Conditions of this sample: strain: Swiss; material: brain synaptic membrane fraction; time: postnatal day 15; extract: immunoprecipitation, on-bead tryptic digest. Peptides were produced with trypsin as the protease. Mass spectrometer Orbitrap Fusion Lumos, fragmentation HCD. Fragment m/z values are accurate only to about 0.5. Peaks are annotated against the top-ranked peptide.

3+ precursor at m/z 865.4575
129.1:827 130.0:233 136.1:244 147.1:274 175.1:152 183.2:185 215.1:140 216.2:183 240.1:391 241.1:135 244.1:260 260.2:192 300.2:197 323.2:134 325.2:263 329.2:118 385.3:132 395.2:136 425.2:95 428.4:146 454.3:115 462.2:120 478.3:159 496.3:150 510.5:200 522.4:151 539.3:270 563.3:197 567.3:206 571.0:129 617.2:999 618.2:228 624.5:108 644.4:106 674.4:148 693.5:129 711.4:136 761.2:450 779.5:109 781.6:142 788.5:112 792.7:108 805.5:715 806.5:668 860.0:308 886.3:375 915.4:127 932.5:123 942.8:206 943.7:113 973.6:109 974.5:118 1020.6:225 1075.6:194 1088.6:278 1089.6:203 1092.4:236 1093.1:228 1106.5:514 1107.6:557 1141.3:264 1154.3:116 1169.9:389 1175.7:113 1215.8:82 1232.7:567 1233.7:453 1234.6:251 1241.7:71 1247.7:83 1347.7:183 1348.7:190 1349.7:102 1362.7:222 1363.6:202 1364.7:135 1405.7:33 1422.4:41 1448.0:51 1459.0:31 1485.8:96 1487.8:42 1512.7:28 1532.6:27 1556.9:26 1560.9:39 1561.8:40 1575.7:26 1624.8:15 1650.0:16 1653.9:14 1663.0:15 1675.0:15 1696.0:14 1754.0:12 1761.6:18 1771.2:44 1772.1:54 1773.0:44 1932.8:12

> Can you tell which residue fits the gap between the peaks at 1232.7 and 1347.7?
The match is aspartate (D): gap 115.0, residue mass 115.0.

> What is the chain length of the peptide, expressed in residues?
Number of residues: 24.

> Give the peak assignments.
- 147.1: y1
- 260.2: y2
- 522.4: y4
- 805.5: y7
- 1020.6: y9
- 1232.7: y11
- 617.2: y11++
- 1347.7: y12
- 674.4: y12++
- 1560.9: y14
- 1771.2: y16
- 886.3: y16++
- 942.8: y17++
- 1092.4: y20++
- 761.2: y21+++
- 711.4: b7
- 1247.7: b12
- 624.5: b12++
- 1362.7: b13
- 129.1: y1-H2O
- 240.1: b2-H2O
- 395.2: b4-NH3
- 563.3: b6-NH3
- 1556.9: b15-H2O
- 1772.1: b17-H2O
- 136.1: imm. Y
- 1233.7: y11 isotope
- 1348.7: y12 isotope
- 1363.6: b13 isotope
- 1561.8: y14 isotope
- 1773.0: b17-H2O isotope

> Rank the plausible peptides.
- EKGPPAMLPINVDPDSKPGEYVLK: near certain, 99%

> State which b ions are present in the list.
b7, b12 and b13.